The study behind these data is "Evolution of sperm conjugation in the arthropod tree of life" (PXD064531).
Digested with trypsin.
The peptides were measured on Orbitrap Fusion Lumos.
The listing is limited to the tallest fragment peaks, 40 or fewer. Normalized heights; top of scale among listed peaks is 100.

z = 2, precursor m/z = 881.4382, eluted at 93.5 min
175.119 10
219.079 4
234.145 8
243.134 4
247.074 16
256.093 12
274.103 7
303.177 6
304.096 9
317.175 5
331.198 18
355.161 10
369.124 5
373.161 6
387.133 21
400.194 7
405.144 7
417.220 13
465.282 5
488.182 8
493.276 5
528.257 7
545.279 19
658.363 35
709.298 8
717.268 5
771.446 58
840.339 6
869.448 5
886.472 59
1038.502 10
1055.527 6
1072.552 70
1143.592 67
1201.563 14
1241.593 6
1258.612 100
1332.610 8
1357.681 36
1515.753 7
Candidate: LEIHPDFWYMVPSK
Confidence in the match: 0.90
Molecular formula: C85H120N18O21S
Calculated mass: 1760.8596 Da
Backbone bonds with an ion: 7 of 13
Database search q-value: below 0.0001
Observed mass: 1760.862 Da
Peak assignments:
175.119 10 n/a
219.079 4 n/a
234.145 8 y2+
243.134 4 b2+
247.074 16 n/a
256.093 12 n/a
274.103 7 n/a
303.177 6 n/a
304.096 9 n/a
317.175 5 n/a
331.198 18 y3+
355.161 10 n/a
369.124 5 n/a
373.161 6 n/a
387.133 21 n/a
400.194 7 n/a
405.144 7 n/a
417.220 13 n/a
465.282 5 a4+
488.182 8 n/a
493.276 5 b4+
528.257 7 n/a
545.279 19 n/a
658.363 35 n/a
709.298 8 n/a
717.268 5 n/a
771.446 58 n/a
840.339 6 n/a
869.448 5 n/a
886.472 59 n/a
1038.502 10 b8+
1055.527 6 n/a
1072.552 70 n/a
1143.592 67 n/a
1201.563 14 b9+
1241.593 6 n/a
1258.612 100 n/a
1332.610 8 b10+
1357.681 36 n/a
1515.753 7 n/a
Probably co-isolated: MDGTVDAWDILQNQR, charge 2, m/z 881.42; its peaks: 175.119 is y1+, 247.074 is b2+, 303.177 is y2+, 304.096 is b3+, 405.144 is b4+, 417.220 is y3+, 545.279 is y4+, 658.363 is y5+, 771.446 is y6+, 886.472 is y7+, 1072.552 is y8+, 1143.592 is y9+, 1258.612 is y10+, 1357.681 is y11+, 1515.753 is y13+